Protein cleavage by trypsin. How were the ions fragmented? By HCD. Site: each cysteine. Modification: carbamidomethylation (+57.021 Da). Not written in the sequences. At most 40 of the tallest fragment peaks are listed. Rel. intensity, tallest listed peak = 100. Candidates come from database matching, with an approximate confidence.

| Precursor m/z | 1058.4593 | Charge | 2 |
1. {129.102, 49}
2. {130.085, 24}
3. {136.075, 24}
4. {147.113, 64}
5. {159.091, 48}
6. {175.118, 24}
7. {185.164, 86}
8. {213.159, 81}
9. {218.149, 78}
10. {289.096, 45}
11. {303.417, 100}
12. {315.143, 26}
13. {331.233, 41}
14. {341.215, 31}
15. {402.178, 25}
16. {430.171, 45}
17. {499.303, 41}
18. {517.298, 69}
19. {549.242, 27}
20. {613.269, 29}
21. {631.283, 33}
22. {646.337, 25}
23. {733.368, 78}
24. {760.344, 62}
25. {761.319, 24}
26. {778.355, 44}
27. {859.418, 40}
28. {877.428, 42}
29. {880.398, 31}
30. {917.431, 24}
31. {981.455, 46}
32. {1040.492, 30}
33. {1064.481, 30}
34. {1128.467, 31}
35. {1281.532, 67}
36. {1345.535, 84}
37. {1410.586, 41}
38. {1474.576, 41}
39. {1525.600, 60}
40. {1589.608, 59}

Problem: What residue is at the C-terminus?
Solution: K = lysine.

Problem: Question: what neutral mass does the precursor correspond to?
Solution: By the relation M = (m/z − 1.00728) × 2, M is 2114.904 Da.

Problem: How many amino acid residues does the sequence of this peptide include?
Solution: Residue count: 19.

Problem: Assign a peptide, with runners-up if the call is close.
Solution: VIAGWDEGCM(+15.99)TM(+15.99)SEGEIAK (99%)

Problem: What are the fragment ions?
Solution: 185.164 -> a2, 1345.535 -> y12, 213.159 -> b2, 218.149 -> y2, 733.368 -> y7, 517.298 -> y5, 1281.532 -> y12-CH4SO, 147.113 -> y1, 1525.600 -> y14-CH4SO, 1589.608 -> y14, 129.102 -> y1-H2O, 159.091 -> Imm-W, 981.455 -> y9, 430.171 -> internal AGWD, 331.233 -> y3, 1474.576 -> y13, 1410.586 -> y13-CH4SO, 880.398 -> y8, 341.215 -> b4, 1064.481 -> y10-CH4SO, 315.143 -> internal AGW, 646.337 -> y6, 130.085 -> y1-NH3

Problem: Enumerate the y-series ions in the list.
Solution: y1, y2, y3, y5, y6, y7, y8, y9, y12, y13 and y14.

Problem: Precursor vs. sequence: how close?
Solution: Error in ppm: +3.9 (calculated m/z 1058.4552).

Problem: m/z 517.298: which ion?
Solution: m/z 517.298 is labelled y5, which refers to the last 5 residues (GEIAK), charge 1+.